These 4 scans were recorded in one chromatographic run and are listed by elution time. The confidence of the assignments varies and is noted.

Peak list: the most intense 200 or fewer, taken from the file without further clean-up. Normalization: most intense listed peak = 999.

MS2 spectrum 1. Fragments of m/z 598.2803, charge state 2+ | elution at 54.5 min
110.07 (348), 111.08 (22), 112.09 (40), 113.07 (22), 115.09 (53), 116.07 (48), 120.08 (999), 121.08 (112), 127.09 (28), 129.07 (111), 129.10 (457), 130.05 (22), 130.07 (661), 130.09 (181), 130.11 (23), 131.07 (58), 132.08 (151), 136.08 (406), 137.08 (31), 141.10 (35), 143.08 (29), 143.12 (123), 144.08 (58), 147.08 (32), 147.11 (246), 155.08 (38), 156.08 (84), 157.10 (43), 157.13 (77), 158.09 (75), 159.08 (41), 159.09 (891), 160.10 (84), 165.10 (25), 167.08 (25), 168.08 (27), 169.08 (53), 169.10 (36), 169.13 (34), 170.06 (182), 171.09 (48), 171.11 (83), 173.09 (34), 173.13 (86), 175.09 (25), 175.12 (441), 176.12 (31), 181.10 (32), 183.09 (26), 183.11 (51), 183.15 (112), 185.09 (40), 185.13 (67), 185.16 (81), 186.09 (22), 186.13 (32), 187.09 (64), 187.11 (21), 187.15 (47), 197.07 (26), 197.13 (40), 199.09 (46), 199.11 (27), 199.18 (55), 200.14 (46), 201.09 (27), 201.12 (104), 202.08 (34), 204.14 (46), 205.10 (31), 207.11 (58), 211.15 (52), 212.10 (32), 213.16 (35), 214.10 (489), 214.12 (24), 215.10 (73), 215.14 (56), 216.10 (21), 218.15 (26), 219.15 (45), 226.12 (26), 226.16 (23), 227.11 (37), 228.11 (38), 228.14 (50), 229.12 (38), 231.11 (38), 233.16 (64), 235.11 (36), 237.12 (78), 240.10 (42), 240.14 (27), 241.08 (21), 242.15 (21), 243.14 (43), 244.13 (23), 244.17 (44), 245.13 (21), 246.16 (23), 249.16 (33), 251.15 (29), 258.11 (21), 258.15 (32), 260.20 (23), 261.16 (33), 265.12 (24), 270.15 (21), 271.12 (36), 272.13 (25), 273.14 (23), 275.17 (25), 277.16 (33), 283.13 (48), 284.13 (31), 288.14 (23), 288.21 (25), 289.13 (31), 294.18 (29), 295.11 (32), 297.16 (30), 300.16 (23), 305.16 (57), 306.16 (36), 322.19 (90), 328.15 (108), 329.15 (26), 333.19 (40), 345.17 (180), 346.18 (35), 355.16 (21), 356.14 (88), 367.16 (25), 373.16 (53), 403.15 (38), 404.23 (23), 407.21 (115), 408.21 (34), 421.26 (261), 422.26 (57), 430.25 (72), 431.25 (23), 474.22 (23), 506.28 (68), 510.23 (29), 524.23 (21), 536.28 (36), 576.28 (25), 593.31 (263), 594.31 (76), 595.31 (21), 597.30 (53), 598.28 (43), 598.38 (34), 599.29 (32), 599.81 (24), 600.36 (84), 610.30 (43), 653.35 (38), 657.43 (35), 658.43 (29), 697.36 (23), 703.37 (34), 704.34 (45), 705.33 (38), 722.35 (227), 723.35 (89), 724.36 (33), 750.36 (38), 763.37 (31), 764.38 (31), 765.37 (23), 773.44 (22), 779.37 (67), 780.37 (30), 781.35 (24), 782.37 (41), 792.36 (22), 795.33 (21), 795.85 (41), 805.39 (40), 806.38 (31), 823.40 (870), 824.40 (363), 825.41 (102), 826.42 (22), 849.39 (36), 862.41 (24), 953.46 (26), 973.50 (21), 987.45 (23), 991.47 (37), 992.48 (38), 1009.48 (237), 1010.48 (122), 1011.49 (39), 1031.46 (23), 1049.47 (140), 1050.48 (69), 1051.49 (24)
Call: WWTEGDVFR [firm]
Interpreted peaks:
* 112.09 = imm. R-NH3
* 120.08 = imm. F
* 121.08 = imm. F M+1
* 158.09 = y1-NH3
* 159.09 = imm. W
* 160.10 = imm. W M+1
* 175.12 = y1
* 176.12 = y1 M+1
* 187.11 = DV-CO internal
* 215.10 = DV internal
* 272.13 = GDV internal
* 288.14 = WT internal
* 297.16 = y5^2
* 305.16 = y2-NH3
* 322.19 = y2
* 345.17 = a2
* 346.18 = a2 M+1
* 373.16 = b2
* 403.15 = TEGD internal
* 404.23 = y3-NH3
* 421.26 = y3
* 422.26 = y3 M+1
* 474.22 = b3
* 536.28 = y4
* 576.28 = y5-NH3
* 593.31 = y5
* 594.31 = y5 M+1
* 704.34 = y6-H2O
* 705.33 = y6-NH3
* 722.35 = y6
* 723.35 = y6 M+1
* 724.36 = y6 M+2
* 805.39 = y7-H2O
* 823.40 = y7
* 824.40 = y7 M+1
* 825.41 = y7 M+2
* 826.42 = y7 M+3
* 991.47 = y8-H2O
* 992.48 = y8-H2O M+1
* 1009.48 = y8
* 1010.48 = y8 M+1
* 1011.49 = y8 M+2

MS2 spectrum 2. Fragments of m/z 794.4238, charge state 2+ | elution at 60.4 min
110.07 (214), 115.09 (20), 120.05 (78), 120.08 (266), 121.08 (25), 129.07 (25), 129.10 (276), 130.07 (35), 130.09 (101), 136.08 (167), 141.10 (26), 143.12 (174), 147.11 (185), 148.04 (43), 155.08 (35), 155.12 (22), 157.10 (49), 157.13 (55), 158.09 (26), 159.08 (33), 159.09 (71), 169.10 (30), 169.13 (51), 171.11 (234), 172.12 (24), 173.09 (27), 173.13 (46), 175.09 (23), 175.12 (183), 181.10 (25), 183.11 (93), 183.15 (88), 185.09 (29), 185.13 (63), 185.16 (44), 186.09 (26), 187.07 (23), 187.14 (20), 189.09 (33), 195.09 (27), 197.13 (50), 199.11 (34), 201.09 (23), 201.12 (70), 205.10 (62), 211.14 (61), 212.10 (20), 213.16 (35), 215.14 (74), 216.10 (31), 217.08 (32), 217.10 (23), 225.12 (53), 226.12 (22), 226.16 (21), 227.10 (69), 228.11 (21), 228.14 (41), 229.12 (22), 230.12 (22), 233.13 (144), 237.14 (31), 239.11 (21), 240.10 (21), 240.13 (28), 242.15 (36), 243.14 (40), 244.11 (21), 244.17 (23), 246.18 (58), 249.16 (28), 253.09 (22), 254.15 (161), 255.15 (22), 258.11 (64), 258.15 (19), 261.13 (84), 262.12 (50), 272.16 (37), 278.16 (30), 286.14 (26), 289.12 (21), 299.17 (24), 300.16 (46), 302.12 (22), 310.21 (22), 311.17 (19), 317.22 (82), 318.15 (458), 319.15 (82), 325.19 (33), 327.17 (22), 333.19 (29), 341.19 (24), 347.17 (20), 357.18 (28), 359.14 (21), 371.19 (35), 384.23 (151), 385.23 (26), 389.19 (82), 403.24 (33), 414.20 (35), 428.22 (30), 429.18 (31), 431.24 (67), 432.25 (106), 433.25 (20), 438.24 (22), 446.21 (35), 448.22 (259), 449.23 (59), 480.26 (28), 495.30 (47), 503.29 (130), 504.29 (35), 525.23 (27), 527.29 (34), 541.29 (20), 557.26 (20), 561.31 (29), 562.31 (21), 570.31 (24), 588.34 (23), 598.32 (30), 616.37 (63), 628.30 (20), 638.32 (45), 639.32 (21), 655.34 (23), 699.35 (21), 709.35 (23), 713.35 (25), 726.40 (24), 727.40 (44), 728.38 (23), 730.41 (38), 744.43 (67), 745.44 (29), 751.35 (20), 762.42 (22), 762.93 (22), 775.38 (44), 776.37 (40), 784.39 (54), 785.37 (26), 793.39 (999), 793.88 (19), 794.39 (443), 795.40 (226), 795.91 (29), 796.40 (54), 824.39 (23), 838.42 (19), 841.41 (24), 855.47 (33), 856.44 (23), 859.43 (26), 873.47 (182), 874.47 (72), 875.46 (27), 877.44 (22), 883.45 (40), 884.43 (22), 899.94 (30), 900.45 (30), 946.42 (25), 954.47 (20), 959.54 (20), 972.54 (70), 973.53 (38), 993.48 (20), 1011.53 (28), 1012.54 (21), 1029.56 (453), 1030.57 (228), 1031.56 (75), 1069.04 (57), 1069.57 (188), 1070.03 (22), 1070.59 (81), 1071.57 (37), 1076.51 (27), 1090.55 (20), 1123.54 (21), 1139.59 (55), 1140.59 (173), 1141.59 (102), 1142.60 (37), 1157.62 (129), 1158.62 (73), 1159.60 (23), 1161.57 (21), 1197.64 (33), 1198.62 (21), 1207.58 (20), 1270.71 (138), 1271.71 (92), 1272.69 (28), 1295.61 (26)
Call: GLM[Oxidation]LQGVEQLADAVK [tentative]; GIM[Oxidation]LQGVEQLADAVK [tentative]
These differ only by I and L, which have the same mass.
Interpreted peaks, taking the likeliest candidate:
* 129.10 = y1-H2O
* 130.09 = y1-NH3
* 143.12 = a2
* 147.11 = y1
* 171.11 = b2
* 172.12 = b2 M+1
* 246.18 = y2
* 254.15 = b3-CH4SO
* 255.15 = b3-CH4SO M+1
* 258.11 = ADA internal
* 286.14 = GVE internal
* 299.17 = LQG internal
* 300.16 = LAD internal
* 317.22 = y3
* 318.15 = b3
* 319.15 = b3 M+1
* 357.18 = VEQ internal
* 389.19 = M[Oxidation]LQ internal
* 403.24 = a4
* 428.22 = QLAD internal
* 431.24 = b4
* 432.25 = y4
* 446.21 = M[Oxidation]LQG internal
* 495.30 = b5-CH4SO
* 503.29 = y5
* 504.29 = y5 M+1
* 541.29 = b5-H2O
* 570.31 = y11-H2O^2
* 616.37 = y6
* 727.40 = y7-NH3
* 744.43 = y7
* 855.47 = y8-H2O
* 856.44 = y8-NH3
* 873.47 = y8
* 874.47 = y8 M+1
* 954.47 = b9-H2O
* 972.54 = y9
* 1029.56 = y10
* 1030.57 = y10 M+1
* 1139.59 = b11-NH3
* 1140.59 = y11-NH3
* 1141.59 = y11-NH3 M+1
* 1142.60 = y11-NH3 M+2
* 1157.62 = y11
* 1158.62 = y11 M+1
* 1270.71 = y12
* 1271.71 = y12 M+1
Probable co-eluting peptide: ISALSEAGVIYVM[Oxidation]THDSIGLGEDGPTHQPIEHLASFR, charge 5, m/z 793.60; its peaks: y1 175.12, b2 201.12, b3 272.16, y4 480.26, y6 730.41, y10 1197.64

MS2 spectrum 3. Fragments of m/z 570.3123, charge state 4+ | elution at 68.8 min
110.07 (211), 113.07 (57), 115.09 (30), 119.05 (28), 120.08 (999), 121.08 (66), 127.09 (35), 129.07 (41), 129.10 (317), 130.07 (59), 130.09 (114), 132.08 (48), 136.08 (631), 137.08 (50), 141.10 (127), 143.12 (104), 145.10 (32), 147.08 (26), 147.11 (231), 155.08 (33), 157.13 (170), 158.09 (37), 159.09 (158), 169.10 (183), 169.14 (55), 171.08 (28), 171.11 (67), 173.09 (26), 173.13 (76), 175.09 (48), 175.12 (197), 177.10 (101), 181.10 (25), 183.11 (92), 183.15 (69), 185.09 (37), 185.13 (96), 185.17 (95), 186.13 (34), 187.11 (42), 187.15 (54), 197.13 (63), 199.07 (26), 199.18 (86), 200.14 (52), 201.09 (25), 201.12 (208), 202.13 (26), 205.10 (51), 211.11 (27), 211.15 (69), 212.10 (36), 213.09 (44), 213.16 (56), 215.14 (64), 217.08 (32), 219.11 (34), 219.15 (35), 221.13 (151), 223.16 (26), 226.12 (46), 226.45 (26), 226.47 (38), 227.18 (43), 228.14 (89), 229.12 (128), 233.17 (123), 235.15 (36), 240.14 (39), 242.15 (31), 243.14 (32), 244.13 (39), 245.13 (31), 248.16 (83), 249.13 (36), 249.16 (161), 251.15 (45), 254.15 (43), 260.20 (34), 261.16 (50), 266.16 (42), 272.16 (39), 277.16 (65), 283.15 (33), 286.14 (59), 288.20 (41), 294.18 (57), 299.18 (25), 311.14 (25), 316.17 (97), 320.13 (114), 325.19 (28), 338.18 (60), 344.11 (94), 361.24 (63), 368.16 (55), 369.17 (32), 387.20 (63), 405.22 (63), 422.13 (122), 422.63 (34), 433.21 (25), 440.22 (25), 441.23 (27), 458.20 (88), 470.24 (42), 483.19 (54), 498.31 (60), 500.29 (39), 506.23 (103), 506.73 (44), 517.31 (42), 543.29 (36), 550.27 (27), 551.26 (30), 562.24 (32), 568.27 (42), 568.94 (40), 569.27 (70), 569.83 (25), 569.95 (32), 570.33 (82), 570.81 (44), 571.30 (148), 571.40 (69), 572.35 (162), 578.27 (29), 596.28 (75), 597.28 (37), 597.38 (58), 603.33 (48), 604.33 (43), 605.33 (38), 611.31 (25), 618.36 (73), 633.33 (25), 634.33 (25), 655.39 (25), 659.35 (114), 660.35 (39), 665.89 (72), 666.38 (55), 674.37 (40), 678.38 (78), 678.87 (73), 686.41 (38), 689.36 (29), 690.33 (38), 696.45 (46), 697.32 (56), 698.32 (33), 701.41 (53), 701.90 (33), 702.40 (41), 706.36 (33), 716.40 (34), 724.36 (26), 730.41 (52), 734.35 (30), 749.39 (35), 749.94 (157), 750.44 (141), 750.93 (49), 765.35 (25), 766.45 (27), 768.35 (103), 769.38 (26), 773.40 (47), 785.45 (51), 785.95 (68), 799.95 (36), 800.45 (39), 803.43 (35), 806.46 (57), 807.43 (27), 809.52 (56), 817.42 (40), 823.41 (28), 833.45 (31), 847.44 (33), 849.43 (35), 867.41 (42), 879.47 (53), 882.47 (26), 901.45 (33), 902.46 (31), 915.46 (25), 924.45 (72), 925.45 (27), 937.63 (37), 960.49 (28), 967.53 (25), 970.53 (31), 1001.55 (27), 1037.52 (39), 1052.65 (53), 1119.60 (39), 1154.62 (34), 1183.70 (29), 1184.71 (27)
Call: LDGFYIAPAFMDKLVVHITK [firm]
Interpreted peaks:
* 110.07 = imm. H
* 120.08 = imm. F
* 121.08 = imm. F M+1
* 129.10 = y1-H2O
* 130.09 = y1-NH3
* 136.08 = imm. Y
* 137.08 = imm. Y M+1
* 147.11 = y1
* 201.12 = a2
* 202.13 = a2 M+1
* 211.11 = b2-H2O
* 229.12 = b2
* 240.14 = APA internal
* 248.16 = y2
* 286.14 = b3
* 316.17 = PAF internal
* 320.13 = DGF internal
* 361.24 = y3
* 368.16 = GFY internal
* 405.22 = a4
* 433.21 = b4
* 483.19 = DGFY internal
* 498.31 = y4
* 500.29 = y13^3
* 562.24 = PAFMD internal
* 578.27 = b5-H2O
* 596.28 = b5
* 597.28 = b5 M+1
* 597.38 = y5
* 665.89 = y11^2
* 666.38 = y11^2 M+1
* 690.33 = PAFMDK internal
* 696.45 = y6
* 701.41 = y12^2
* 749.94 = y13^2
* 750.44 = y13^2 M+1
* 785.45 = y14^2
* 785.95 = y14^2 M+1
* 809.52 = y7
* 882.47 = b16-NH3^2
* 937.63 = y8
* 1052.65 = y9
* 1183.70 = y10
* 1184.71 = y10 M+1

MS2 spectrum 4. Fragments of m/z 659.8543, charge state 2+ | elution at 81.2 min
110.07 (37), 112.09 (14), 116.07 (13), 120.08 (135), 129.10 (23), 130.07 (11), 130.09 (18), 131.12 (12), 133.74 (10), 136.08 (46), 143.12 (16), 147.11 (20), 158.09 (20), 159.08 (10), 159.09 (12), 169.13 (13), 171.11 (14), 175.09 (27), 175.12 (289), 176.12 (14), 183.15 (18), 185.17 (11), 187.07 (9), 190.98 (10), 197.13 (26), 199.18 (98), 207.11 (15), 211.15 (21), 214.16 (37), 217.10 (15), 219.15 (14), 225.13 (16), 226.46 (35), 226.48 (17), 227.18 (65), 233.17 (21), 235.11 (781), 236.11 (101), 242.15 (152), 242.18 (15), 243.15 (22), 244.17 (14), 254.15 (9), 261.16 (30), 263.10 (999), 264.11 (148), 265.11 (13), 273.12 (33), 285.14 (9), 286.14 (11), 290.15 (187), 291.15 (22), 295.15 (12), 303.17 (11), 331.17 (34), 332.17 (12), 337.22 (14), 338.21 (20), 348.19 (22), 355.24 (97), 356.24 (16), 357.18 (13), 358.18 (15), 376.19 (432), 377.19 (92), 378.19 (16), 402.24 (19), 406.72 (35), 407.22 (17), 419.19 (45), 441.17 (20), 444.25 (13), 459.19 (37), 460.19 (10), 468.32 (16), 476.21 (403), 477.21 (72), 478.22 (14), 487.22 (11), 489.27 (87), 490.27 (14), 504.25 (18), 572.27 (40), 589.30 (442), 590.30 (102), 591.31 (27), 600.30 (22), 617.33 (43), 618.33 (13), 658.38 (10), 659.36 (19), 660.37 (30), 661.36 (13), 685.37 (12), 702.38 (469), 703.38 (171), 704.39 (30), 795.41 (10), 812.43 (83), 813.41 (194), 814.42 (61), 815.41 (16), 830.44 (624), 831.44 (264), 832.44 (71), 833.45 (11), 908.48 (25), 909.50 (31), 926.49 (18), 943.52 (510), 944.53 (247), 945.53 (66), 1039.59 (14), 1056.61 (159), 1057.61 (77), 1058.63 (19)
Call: DFLLQILGEDR [firm]
Interpreted peaks:
* 112.09 = imm. R-NH3
* 120.08 = imm. F
* 143.12 = LG-CO internal
* 158.09 = y1-NH3
* 159.08 = GE-CO internal
* 171.11 = LG internal
* 175.12 = y1
* 176.12 = y1 M+1
* 187.07 = GE internal
* 199.18 = LL-CO internal
* 214.16 = LQ-CO internal
* 227.18 = LL internal
* 233.17 = FL-CO internal
* 235.11 = a2
* 236.11 = a2 M+1
* 242.15 = LQ internal
* 243.15 = LQ internal M+1
* 261.16 = FL internal
* 263.10 = b2
* 264.11 = b2 M+1
* 265.11 = b2 M+2
* 273.12 = y2-NH3
* 290.15 = y2
* 291.15 = y2 M+1
* 295.15 = y5^2
* 348.19 = a3
* 355.24 = LLQ internal
* 356.24 = LLQ internal M+1
* 358.18 = b3-H2O
* 376.19 = b3
* 377.19 = b3 M+1
* 378.19 = b3 M+2
* 406.72 = y7-H2O^2
* 407.22 = y7-H2O^2 M+1
* 419.19 = y3
* 468.32 = LLQI internal
* 476.21 = y4
* 477.21 = y4 M+1
* 478.22 = y4 M+2
* 489.27 = b4
* 490.27 = b4 M+1
* 572.27 = y5-NH3
* 589.30 = y5
* 590.30 = y5 M+1
* 591.31 = y5 M+2
* 617.33 = b5
* 618.33 = b5 M+1
* 702.38 = y6
* 703.38 = y6 M+1
* 704.39 = y6 M+2
* 812.43 = y7-H2O
* 813.41 = y7-NH3
* 814.42 = y7-NH3 M+1
* 815.41 = y7-NH3 M+2
* 830.44 = y7
* 831.44 = y7 M+1
* 832.44 = y7 M+2
* 833.45 = y7 M+3
* 926.49 = y8-NH3
* 943.52 = y8
* 944.53 = y8 M+1
* 945.53 = y8 M+2
* 1039.59 = y9-NH3
* 1056.61 = y9
* 1057.61 = y9 M+1

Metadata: Digestion of the proteins employed trypsin. Fragment ions were generated by HCD.